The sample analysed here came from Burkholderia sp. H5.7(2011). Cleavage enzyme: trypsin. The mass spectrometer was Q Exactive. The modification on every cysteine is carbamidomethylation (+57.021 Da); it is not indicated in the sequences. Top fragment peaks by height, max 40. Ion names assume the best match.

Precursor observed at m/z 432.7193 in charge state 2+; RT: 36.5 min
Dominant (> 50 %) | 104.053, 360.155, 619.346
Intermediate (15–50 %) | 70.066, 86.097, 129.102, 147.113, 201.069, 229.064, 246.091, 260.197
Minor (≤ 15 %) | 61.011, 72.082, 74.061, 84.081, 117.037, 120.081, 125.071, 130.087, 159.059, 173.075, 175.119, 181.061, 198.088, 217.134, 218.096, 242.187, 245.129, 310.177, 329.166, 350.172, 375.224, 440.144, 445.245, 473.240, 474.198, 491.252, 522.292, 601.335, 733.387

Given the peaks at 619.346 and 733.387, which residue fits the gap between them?
Here the gap is 114.041, a match for asparagine (N) with its residue mass of 114.043.

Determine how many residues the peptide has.
Residue count: 7.

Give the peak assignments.
ion	m/z
immonium P	70.066
immonium K-NH3	84.081
immonium L/I	86.097
immonium M	104.053
immonium F	120.081
y1-H2O	129.102
y1-NH3	130.087
y1	147.113
internal-PF-CO	217.134
a2	218.096
b2-NH3	229.064
y2-H2O	242.187
internal-PF	245.129
b2	246.091
y2	260.197
y5^2	310.177
internal-PFD	360.155
y3	375.224
internal-PFDL	473.240
internal-NPFD	474.198
y4	522.292
y5-H2O	601.335
y5	619.346
y6	733.387

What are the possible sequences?
MNPFDLK
Confidence in the match: confident

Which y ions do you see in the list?
y1, y2, y3, y4, y5 and y6.

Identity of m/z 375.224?
Peak at m/z 375.224, assigned y3: the last 3 residues (DLK), charge 1+.

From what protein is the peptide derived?
Acetaldehyde dehydrogenase 2 (acoD, A0AA88Z9Q3, Burkholderia cepacia), residues 1 to 7; the same sequence is also encoded elsewhere (other genes: 11).